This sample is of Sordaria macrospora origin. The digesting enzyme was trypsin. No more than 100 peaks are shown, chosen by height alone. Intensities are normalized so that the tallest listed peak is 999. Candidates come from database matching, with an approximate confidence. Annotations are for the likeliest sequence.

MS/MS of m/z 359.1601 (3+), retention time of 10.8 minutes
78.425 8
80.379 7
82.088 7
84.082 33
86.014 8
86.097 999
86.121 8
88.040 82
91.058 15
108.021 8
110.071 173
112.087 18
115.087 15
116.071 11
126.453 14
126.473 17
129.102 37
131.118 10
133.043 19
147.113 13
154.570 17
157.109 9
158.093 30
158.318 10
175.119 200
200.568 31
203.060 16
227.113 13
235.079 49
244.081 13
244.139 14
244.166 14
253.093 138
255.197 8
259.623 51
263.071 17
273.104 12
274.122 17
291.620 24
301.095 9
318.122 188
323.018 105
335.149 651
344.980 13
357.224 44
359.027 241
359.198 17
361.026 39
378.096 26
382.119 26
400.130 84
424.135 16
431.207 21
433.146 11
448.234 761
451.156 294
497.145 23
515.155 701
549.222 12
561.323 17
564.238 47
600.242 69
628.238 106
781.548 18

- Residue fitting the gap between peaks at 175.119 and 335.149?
  The match is cysteine (C) with carbamidomethylation: gap 160.030, residue mass 160.031.

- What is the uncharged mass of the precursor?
  1074.458 Da [(m/z − 1.00728) × 3].

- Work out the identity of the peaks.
  * 86.097 = Imm-L/I
* 88.040 = Imm-D
* 110.071 = Imm-H
* 112.087 = Imm-R-NH3
* 133.043 = Imm-C(cam)
* 157.109 = y1-H2O
* 158.093 = y1-NH3
* 175.119 = y1
* 200.568 = b3(2+)
* 235.079 = b2-H2O
* 253.093 = b2
* 263.071 = DM(+15.99) internal
* 274.122 = IC(+57.02) internal
* 318.122 = y2-NH3
* 335.149 = y2
* 378.096 = DM(+15.99)D internal
* 382.119 = b3-H2O
* 400.130 = b3
* 431.207 = y3-NH3
* 448.234 = y3
* 451.156 = b4-CH4SO
* 497.145 = b4-H2O
* 515.155 = b4
* 561.323 = y4
* 564.238 = b5-CH4SO
* 600.242 = a5
* 628.238 = b5

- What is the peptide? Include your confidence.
  HDM(+15.99)DLIC(+57.02)R
Estimated confidence: 0.99
Competing matches: none

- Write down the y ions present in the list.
  y1, y2, y3 and y4.